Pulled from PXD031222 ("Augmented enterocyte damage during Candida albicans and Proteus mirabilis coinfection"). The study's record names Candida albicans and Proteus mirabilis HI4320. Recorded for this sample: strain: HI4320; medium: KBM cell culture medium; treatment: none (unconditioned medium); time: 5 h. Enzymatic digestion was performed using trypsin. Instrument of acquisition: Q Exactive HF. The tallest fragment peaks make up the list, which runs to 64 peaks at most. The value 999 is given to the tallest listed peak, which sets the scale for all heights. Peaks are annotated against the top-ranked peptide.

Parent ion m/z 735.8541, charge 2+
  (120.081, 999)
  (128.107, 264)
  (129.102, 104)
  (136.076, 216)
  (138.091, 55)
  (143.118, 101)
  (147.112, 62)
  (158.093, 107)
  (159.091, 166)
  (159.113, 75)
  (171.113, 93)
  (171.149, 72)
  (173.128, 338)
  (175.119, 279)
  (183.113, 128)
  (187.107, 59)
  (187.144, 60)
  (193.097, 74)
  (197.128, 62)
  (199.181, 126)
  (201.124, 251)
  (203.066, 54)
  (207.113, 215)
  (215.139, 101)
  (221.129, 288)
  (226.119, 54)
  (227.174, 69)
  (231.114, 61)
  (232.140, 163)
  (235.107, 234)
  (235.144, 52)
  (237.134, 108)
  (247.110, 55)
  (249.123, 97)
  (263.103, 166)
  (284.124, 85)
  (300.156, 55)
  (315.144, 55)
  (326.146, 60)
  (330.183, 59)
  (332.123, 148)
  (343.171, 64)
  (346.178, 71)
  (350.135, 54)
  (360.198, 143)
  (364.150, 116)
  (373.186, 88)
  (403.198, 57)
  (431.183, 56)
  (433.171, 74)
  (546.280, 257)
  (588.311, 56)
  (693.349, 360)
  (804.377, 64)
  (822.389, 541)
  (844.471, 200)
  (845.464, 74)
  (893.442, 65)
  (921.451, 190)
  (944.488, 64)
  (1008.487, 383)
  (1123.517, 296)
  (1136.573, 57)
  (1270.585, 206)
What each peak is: y1 (175.119), y2 (232.140), y3 (360.198), y4 (546.280), y5 (693.349), y6 (822.389), y7 (921.451), y8 (1008.487), y9 (1123.517), y10 (1270.585), b2 (201.124), y1-NH3 (158.093), y3-NH3 (343.171), y6-H2O (804.377), b2-H2O (183.113), b3-H2O (330.183), a2 (173.128), internal SV-CO (159.113), internal SV (187.107), internal DS (203.066), internal TF-CO (221.129), internal TF-H2O (231.114), internal FD-CO (235.107), internal TF (249.123), internal FD (263.103), internal WQ (315.144), internal FDS-H2O (332.123), internal FDS (350.135), internal TFD (364.150), immonium F (120.081), immonium W (159.091)
First choice: VTFDSVEFWQGR [99%]
Mods: none
Molecular formula: C68H95N17O20
Monoisotopic mass: 1469.6939 Da
Mass error: -0.2 ppm